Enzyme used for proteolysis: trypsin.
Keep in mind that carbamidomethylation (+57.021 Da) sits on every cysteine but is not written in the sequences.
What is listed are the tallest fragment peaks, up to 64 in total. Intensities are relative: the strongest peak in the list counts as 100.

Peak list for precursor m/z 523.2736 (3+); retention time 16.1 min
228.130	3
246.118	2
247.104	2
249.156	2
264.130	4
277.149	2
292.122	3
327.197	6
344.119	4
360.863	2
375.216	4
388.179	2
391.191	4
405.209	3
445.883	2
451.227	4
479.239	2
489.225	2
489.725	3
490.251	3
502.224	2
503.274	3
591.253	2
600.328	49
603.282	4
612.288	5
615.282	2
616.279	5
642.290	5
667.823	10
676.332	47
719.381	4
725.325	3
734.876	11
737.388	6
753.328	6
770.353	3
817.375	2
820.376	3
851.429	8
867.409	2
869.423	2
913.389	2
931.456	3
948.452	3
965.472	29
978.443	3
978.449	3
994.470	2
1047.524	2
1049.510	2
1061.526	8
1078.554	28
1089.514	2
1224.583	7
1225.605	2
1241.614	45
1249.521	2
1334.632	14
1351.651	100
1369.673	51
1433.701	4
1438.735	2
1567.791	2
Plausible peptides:
1. VVQYLNNHPQVEK (confidence 99%)
Modifications: none; Calculated monoisotopic mass: 1566.8154 Da; Bonds covered: 10 of 12; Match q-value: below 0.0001; Measured neutral mass: 1566.799 Da; Order not shown by the fragments: V11-K13
Peaks accounted for: 1351.651 is y11-H2O, 1369.673 is y11, 600.328 is y5, 676.332 is y11-H2O^2+, 1241.614 is y10, 965.472 is y8, 1078.554 is y9, 734.876 is y12^2+, 1061.526 is y9-NH3, 851.429 is y7, 1224.583 is y10-NH3, 737.388 is y6, 327.197 is b3, 391.191 is int VQY, 375.216 is y3, 719.381 is y6-H2O, 405.209 is int QYL, 503.274 is y4, 490.251 is y12^3+, 948.452 is y8-NH3, 1047.524 is b9-H2O